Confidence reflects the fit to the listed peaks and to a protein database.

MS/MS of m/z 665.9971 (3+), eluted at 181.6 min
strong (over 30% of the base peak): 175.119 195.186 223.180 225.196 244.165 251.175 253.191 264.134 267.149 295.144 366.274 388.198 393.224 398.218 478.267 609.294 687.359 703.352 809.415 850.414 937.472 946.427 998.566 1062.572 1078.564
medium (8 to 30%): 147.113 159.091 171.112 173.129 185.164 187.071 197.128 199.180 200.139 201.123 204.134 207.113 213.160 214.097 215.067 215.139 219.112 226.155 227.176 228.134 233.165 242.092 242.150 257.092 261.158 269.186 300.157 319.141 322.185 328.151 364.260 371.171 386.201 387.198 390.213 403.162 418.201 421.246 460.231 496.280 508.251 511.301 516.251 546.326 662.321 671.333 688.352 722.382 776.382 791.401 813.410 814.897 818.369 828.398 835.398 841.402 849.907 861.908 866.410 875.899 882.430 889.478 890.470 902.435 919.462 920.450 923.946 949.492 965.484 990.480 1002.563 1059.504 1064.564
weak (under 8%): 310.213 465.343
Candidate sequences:
* FIHIC[Carbamidomethyl]M[Oxidation]QLQSLTDAFR | secure, 99%
Chemical formula: C88H138N24O25S2; Error: -0.6 ppm; Backbone bonds with an ion: 14 of 15; Organism: Taeniopygia guttata; Measured neutral mass: 1994.969 Da; Order taken from the database: F1-I2
Assignments: 175.12 y1 | 322.19 y2 | 393.22 y3 | 508.25 y4 | 609.29 y5 | 722.38 y6 | 809.42 y7 | 937.47 y8 | 261.16 b2 | 398.22 b3 | 511.30 b4 | 671.33 b5 | 818.37 b6 | 946.43 b7 | 1059.50 b8 | 791.40 y7-H2O | 919.46 y8-H2O | 920.45 y8-NH3 | 460.23 y8-H2O^2+ | 882.43 b7-CH4SO | 902.44 b15-H2O^2+ | 233.17 a2

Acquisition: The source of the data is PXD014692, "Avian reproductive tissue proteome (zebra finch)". Sample species: Taeniopygia guttata. The sample: run type: fraction series; extract: RIPA buffer protein extract, SDS-PAGE in-gel tryptic digest. The peptides result from digestion with trypsin. The spectra come from Q Exactive, and fragmentation was by HCD.